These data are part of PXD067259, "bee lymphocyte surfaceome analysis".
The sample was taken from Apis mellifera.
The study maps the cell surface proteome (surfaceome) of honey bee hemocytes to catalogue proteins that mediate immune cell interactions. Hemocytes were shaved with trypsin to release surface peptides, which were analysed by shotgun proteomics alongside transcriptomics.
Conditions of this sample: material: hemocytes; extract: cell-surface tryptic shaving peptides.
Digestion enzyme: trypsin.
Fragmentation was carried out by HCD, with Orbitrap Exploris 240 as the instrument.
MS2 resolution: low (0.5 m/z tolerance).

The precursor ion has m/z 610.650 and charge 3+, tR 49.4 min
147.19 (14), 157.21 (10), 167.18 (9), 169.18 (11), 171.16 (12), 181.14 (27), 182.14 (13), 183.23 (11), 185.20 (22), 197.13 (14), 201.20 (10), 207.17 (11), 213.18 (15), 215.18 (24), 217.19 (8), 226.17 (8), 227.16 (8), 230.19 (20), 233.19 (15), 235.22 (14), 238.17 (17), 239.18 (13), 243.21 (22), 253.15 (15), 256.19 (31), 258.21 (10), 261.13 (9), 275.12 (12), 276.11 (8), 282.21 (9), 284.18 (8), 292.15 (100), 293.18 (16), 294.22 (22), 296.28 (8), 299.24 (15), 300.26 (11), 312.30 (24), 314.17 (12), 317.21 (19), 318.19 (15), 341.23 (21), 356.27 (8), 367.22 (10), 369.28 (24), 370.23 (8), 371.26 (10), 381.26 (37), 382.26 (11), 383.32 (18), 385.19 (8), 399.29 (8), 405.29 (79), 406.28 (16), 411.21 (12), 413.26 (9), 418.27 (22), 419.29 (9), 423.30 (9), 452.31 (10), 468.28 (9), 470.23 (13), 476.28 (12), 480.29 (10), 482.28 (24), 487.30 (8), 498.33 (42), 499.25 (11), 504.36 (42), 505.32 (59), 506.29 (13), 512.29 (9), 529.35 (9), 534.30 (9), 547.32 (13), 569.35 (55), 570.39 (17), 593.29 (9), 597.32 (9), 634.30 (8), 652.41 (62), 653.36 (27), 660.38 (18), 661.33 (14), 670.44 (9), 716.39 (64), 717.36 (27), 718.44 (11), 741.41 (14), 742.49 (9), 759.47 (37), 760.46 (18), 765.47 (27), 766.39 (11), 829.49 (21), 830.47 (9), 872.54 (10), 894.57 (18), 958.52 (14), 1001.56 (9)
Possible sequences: {"YQIVPSALEIFSTSM(ox)K": "99%"}
Theoretical neutral mass: 1828.9281 Da | Bonds covered: 12 of 15 | Protein's organism: Apis mellifera | Observed mass: 1828.928 Da | Order taken from the database: Y1-Q2, P5-A7
Fragment matches: 292.15 is b2, 405.29 is b3, 716.39 is y6, 569.35 is y5, 504.36 is b4, 759.47 is b7, 381.26 is y3, 717.36 is y6 13C, 482.28 is y4, 294.22 is y2, 829.49 is y7, 760.46 is b7 13C, 570.39 is y5 13C, 406.28 is b3 13C, 147.19 is y1, 958.52 is y8, 275.12 is b2-NH3, 382.26 is y3 13C, 872.54 is b8, 830.47 is y7 13C, 1001.56 is b9, 670.44 is b6-H2O, 487.30 is b4-NH3